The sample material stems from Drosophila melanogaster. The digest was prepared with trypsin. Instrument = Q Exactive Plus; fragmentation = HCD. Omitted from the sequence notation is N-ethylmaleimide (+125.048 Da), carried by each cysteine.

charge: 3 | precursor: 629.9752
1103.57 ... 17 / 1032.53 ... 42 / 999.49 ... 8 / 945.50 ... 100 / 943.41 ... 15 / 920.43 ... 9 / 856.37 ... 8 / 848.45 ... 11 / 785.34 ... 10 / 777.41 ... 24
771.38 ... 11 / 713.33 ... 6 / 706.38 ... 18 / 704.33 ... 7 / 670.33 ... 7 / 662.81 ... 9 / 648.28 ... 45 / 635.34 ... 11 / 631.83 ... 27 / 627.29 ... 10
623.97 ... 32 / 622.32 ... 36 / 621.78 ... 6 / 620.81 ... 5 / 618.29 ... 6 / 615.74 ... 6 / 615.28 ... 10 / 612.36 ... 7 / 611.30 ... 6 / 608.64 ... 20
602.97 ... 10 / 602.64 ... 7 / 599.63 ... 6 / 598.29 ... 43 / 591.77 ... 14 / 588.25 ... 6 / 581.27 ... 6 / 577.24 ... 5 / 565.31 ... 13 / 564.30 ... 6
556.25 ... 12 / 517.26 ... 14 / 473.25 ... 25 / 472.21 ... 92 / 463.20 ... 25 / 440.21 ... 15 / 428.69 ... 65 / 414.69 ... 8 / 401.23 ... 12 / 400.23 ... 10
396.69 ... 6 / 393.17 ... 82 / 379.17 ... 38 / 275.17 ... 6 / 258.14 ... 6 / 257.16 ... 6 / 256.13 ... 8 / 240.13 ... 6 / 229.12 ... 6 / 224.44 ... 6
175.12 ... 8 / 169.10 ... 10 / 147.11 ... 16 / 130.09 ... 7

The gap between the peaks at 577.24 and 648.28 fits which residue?
Observed difference: 71.04. Matching residue: alanine (A). Residue mass: 71.04.

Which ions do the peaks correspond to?
mz,ion
945.50,y10
472.21,b9++
393.17,b7++
428.69,b8++
648.28,b6
1032.53,y11
623.97,precursor-H2O+++
473.25,y10++
463.20,b9-H2O++
777.41,y8
608.64,precursor-CH4SO+++
706.38,y7
1103.57,y12
147.11,y1
943.41,b9
591.77,b12++
556.25,b11++
848.45,y9
635.34,y6
627.29,b13++
785.34,b7
169.10,internal PA
662.81,b14++
856.37,b8
256.13,internal ASP
130.09,y1-NH3
704.33,b15-H2O++
257.16,y2-H2O
275.17,y2
713.33,b15++
258.14,y2-NH3
240.13,internal PAA
564.30,y5
620.81,y13++
577.24,b5

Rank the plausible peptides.
M[+15.9949]RDSAAHASPAAAATSTQK
Estimated probability: 0.99

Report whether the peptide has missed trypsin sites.
1 missed, following R2.

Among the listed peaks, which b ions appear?
b5, b6, b7, b8, b9, b11, b12, b13, b14 and b15.